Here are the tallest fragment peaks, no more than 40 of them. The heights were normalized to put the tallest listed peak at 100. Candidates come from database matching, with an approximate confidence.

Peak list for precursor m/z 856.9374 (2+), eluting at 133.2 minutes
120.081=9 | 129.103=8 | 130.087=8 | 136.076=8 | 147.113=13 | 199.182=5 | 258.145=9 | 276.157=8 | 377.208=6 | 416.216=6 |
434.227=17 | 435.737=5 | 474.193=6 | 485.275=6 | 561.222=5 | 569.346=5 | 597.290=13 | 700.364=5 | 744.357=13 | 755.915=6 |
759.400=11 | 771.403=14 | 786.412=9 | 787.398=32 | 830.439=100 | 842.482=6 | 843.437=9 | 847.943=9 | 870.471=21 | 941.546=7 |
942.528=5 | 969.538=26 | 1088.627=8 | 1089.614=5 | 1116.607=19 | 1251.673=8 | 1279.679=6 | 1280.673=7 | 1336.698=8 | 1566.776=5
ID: SDRDLLAVVFYGTEK
Est. probability: 0.90
Modified residues: none; Chemical formula: C77H121N19O25; Calculated mass: 1711.8781 Da; Matched intensity: 60%; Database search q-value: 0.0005; Species: Homo sapiens; Peptide ends: one end was not made by the enzyme; Order not fixed by the main ion series: S1-D2, R3-D4
Annotated peaks: 120.081 is immonium F, 129.103 is y1-H2O, 130.087 is y1-NH3, 136.076 is immonium Y, 147.113 is y1, 258.145 is y2-H2O, 276.157 is y2, 377.208 is y3, 416.216 is y4-H2O, 434.227 is y4, 435.737 is b8++, 474.193 is b4, 485.275 is b9++, 597.290 is y5, 700.364 is b6, 744.357 is y6, 755.915 is y13++, 771.403 is b7, 843.437 is y7, 847.943 is parent-H2O++, 870.471 is b8, 941.546 is a9, 969.538 is b9, 1116.607 is b10, 1251.673 is a11, 1279.679 is b11, 1280.673 is b11 13C, 1336.698 is b12, 1566.776 is b14

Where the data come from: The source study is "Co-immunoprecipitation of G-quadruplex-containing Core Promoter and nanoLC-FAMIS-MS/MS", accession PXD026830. Source species: Homo sapiens. Proteins were digested with trypsin. Recorded with HCD fragmentation (instrument: Orbitrap Exploris 480).